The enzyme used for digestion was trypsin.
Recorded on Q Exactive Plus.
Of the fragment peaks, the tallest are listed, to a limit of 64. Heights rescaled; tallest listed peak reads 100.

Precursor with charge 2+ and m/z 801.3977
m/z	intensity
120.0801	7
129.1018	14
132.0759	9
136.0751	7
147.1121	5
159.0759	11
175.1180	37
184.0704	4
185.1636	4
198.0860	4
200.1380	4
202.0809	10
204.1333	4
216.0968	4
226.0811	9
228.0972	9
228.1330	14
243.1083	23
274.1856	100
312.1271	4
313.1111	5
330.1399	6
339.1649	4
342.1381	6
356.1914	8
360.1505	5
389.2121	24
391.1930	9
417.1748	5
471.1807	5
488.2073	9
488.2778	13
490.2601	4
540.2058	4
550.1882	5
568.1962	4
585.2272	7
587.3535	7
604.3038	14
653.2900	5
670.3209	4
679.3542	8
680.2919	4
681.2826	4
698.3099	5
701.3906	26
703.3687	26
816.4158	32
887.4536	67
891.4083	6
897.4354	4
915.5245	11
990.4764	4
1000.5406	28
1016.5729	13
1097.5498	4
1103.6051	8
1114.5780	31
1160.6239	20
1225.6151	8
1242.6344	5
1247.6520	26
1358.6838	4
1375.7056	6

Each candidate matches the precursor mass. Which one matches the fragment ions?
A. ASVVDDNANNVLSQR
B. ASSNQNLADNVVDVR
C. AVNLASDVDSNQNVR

ASSNQNLADNVVDVR, listed as B.

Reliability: 0.99
Fragment assignments: 159.0759 b(2) | 175.1180 y(1) | 184.0704 int. SN-H2O | 200.1380 int. NL-CO | 202.0809 int. SN | 228.0972 b(3)-H2O | 228.1330 int. NL | 243.1083 int. NQ | 274.1856 y(2) | 312.1271 int. SNQ-H2O | 330.1399 int. SNQ | 342.1381 b(4)-H2O | 356.1914 int. QNL | 360.1505 b(4) | 389.2121 y(3) | 471.1807 b(5)-NH3 | 488.2073 b(5) | 488.2778 y(4) | 585.2272 b(6)-NH3 | 587.3535 y(5) | 698.3099 b(7)-NH3 | 701.3906 y(6) | 816.4158 y(7) | 887.4536 y(8) | 1000.5406 y(9) | 1097.5498 y(10)-NH3 | 1114.5780 y(10) | 1225.6151 y(11)-NH3 | 1242.6344 y(11)